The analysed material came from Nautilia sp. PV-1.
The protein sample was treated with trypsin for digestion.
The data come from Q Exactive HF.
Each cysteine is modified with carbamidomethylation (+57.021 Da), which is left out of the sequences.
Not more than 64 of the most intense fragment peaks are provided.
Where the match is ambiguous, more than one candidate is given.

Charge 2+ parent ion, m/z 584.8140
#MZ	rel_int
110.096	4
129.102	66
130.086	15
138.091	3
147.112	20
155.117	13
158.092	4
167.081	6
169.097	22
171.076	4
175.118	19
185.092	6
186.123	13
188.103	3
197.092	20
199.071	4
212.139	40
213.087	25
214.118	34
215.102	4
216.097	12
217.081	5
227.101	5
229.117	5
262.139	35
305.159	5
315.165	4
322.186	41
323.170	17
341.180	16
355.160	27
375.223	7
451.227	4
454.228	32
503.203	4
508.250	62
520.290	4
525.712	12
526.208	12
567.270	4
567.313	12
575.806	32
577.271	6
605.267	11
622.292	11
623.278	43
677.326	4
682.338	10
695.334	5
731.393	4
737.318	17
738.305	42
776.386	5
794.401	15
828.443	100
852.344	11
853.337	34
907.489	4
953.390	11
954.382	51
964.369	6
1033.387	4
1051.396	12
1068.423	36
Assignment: no reliable match
Neutral mass: 1167.613 Da